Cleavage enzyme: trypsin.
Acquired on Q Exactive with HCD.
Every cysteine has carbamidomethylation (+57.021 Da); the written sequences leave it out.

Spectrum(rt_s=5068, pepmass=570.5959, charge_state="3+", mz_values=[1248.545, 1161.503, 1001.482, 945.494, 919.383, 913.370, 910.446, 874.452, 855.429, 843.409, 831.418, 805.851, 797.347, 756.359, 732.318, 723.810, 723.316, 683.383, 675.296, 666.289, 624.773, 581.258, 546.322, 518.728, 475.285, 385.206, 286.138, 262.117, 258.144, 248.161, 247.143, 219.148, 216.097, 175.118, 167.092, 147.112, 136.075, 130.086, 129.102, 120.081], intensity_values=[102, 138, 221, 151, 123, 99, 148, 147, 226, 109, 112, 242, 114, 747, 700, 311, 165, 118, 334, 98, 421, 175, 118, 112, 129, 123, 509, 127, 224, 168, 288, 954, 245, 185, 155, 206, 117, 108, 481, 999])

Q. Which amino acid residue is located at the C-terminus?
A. Lysine, K.

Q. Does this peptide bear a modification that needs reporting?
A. No, there is none to report.

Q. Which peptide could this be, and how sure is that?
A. VFNTSCGTCHAGGITK (confidence 0.99)

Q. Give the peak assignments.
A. 120.081 = immonium F, 129.102 = y1-H2O, 130.086 = y1-NH3, 147.112 = y1, 216.097 = int. NT, 219.148 = a2, 247.143 = b2, 248.161 = y2, 262.117 = int. FN, 475.285 = y5, 546.322 = y6, 581.258 = y11 2+, 624.773 = y12 2+, 666.289 = y13-H2O 2+, 675.296 = y13 2+, 683.383 = y7, 723.316 = y14-H2O 2+, 723.810 = y14-NH3 2+, 732.318 = y14 2+, 805.851 = y15 2+, 843.409 = y8, 1001.482 = y10, 1161.503 = y11, 1248.545 = y12

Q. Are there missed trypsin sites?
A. Zero missed sites.

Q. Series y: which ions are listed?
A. y1, y2, y5, y6, y7, y8, y10, y11, y12, y13, y14 and y15.

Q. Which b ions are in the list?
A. b2.

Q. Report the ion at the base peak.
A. The peak at m/z 120.081 belongs to immonium F, i.e. the immonium ion of phenylalanine.